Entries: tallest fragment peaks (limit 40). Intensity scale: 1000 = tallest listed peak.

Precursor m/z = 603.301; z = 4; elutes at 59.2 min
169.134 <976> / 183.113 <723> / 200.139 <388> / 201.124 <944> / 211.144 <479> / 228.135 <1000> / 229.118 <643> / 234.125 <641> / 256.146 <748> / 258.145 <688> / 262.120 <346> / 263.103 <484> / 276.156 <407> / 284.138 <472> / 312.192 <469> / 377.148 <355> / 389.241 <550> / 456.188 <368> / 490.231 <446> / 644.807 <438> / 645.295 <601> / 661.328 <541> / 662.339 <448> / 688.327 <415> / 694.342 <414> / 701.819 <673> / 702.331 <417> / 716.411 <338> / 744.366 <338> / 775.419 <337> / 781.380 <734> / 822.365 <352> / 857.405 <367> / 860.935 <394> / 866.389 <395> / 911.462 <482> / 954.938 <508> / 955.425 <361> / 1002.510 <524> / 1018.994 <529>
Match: INFDVTGYIVGANIETYLLEK with a calcium ion in place of two protons (+37.947 Da); the site is not settled
Conf.: 40%
Alternative assignments: none of these (60%)
Measured neutral mass: 2409.175 Da
Labelled peaks: 276.156 (y(2)), 389.241 (y(3)), 644.807 (y(11)(2+)), 694.342 (y(12)(2+)), 860.935 (y(15)(2+)), 911.462 (y(16)(2+)), 228.135 (b(2)), 490.231 (b(4)), 258.145 (y(2)-18), 200.139 (a(2)), 377.148 (internal NFD)

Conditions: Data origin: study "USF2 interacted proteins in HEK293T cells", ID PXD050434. This sample is of Homo sapiens origin. The sample: strain: HEK293T; material: cells; genotype: overexpression of GFP-USF2; treatment: GFP-Trap pull-down (bait GFP-USF2); extract: GFP-Trap eluate. Digest: trypsin. Instrument = Orbitrap Exploris 240; fragmentation = HCD.